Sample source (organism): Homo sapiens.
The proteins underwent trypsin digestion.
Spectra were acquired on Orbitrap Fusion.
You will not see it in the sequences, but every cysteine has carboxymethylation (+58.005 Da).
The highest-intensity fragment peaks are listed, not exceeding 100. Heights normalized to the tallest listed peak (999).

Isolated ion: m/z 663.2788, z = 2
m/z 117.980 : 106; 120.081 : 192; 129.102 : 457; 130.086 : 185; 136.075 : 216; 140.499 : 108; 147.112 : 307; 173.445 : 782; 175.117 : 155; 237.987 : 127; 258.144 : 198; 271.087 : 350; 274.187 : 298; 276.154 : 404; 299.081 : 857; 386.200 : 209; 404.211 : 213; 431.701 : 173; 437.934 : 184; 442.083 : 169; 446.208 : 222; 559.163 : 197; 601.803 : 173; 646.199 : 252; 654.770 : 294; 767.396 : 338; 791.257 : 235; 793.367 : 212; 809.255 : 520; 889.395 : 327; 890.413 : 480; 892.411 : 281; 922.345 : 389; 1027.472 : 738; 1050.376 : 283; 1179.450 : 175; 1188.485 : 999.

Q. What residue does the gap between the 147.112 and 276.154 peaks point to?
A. Gap of 129.042 observed, consistent with residue mass 129.043 for glutamate (E).

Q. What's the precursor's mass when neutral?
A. M = (m/z − 1.00728) × 2 = 1324.543 Da.

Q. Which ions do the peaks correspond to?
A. y1+ = 147.112, y2+ = 276.154, y3+ = 404.211, y6+ = 767.396, y8+ = 1027.472, y9+ = 1188.485, b2+ = 299.081, b4+ = 559.163, b5+ = 646.199, b6+ = 809.255, b7+ = 922.345, b9+ = 1179.450, y1-H2O+ = 129.102, y1-NH3+ = 130.086, y2-H2O+ = 258.144, y3-H2O+ = 386.200, b3-H2O+ = 442.083, b6-H2O+ = 791.257, a2+ = 271.087, p-NH3++ = 654.770, imm. Y = 136.075

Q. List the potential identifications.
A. HCCVSYLQEK - 0.99